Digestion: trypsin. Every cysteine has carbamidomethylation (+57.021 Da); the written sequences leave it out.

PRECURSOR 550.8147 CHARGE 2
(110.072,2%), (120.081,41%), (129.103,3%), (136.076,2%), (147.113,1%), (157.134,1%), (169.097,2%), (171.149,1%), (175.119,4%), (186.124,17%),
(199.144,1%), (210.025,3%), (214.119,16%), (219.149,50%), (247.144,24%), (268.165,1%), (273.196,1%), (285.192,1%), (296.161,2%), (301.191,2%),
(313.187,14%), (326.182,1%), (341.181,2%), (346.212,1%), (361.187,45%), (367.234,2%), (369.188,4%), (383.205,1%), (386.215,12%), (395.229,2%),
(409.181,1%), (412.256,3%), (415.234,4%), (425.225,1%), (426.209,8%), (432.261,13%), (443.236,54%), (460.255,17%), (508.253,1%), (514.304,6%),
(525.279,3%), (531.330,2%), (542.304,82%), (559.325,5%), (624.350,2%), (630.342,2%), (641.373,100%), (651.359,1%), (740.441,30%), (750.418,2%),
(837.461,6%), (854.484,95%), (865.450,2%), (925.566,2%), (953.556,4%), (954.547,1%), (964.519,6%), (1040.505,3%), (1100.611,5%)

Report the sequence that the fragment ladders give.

The precursor appears at m/z 550.8147 with charge 2+; its neutral mass is 1099.615 Da.

The y ions, taken from the C-terminus, build up from water plus a proton (19.018):
y1 175.119: +156.101 = R
y? 386.215: +211.096 = a gap that could be N + P
y? 443.236: +57.021 = G
y? 542.304: +99.068 = V
y? 641.373: +99.069 = V
y? 740.441: +99.068 = V
y? 854.484: +114.043 = N
y? 953.556: +99.072 = V
Step from the final y ion to the whole peptide (MH+): 147.07 = F

From a start of one proton (1.007), the b ions read from the N-terminal end:
b2 247.144: +246.137 = a gap that could be F + V
b3 361.187: +114.043 = N
b4 460.255: +99.068 = V
b5 559.325: +99.070 = V

So far the sequence reads FVNVVVG<gap 211.096>R, with masses in place of the unread parts.

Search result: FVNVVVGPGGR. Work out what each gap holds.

PGG accounts for the 211.096 gap (calc. 211.096).
Total: 1099.614 Da calculated, 1099.615 Da from the precursor.

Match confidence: almost certain, 99%
Matched peaks: 175.119 = y1; 386.215 = y4; 443.236 = y5; 542.304 = y6; 641.373 = y7; 740.441 = y8; 854.484 = y9; 953.556 = y10; 247.144 = b2; 361.187 = b3; 460.255 = b4; 559.325 = b5; 369.188 = y4-NH3; 426.209 = y5-NH3; 525.279 = y6-NH3; 624.350 = y7-NH3; 837.461 = y9-NH3; 219.149 = a2; 432.261 = a4; 531.330 = a5; 171.149 = internal VV-CO; 186.124 = internal VN-CO; 199.144 = internal VV; 214.119 = internal VN; 313.187 = internal VNV; 412.256 = internal VNVV; 120.081 = F immonium